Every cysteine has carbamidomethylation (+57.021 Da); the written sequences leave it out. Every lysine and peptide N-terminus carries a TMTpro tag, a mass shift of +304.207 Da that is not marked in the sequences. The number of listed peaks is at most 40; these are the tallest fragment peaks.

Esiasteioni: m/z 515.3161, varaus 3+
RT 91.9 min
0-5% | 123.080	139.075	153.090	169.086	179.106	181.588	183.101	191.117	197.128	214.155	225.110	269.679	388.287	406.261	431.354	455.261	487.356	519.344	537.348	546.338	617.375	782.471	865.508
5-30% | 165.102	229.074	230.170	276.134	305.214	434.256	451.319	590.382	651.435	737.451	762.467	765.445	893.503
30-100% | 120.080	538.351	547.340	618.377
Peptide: ELAFQISK, 90%; or ELAFQLSK, 10%
These differ only by I and L, which have the same mass.
Modifications: only the fixed ones
Molecular formula: C59[13C]14H120N12[15N]4O19
Intensity explained: 86%
Cleavages seen: 7 of 7
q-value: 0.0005
Ion assignments, taking the likeliest candidate: 120.080 = Imm-F; 269.679 = y2++; 276.134 = int FQ; 305.214 = tag ion; 406.261 = a1; 434.256 = b1; 451.319 = y1; 519.344 = a2; 538.351 = y2; 547.340 = b2; 590.382 = a3; 618.377 = b3; 651.435 = y3; 737.451 = a4; 762.467 = y4-NH3; 765.445 = b4; 865.508 = a5; 893.503 = b5

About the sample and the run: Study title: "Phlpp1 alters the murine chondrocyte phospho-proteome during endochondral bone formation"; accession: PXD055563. The sample analysed here came from Mus musculus. Conditions of this sample: material: chondrocytes; extract: phosphopeptide enriched (Fe-NTA); fraction: 12. enzyme=trypsin. Acquisition was done on Orbitrap Fusion Lumos.